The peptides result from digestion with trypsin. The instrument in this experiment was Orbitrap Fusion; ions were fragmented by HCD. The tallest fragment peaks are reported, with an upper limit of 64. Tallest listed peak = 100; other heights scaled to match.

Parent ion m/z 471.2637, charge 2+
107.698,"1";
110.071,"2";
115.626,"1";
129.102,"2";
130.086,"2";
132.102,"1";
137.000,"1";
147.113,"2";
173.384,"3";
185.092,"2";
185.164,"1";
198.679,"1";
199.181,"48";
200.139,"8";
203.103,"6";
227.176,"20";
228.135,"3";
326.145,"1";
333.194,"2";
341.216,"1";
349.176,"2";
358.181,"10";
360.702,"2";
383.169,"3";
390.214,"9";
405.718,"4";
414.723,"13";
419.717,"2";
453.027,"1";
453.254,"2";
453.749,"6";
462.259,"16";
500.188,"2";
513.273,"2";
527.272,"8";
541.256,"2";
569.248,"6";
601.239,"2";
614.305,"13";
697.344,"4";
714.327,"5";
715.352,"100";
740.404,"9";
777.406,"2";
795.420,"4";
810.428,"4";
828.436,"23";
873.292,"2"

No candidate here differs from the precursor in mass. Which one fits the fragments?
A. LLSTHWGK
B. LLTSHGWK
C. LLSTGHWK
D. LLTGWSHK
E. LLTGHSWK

B, that is, LLTSHGWK.

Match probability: 0.99
Matched peaks:
110.071  H immonium
129.102  y1-H2O
130.086  y1-NH3
147.113  y1
199.181  a2
227.176  b2
326.145  int. TSH
333.194  y2
349.176  y6-H2O++
358.181  y6++
383.169  int. TSHG
390.214  y3
405.718  y7-H2O++
414.723  y7++
462.259  parent-H2O++
527.272  y4
614.305  y5
697.344  y6-H2O
715.352  y6
777.406  b7-H2O
795.420  b7
810.428  y7-H2O
828.436  y7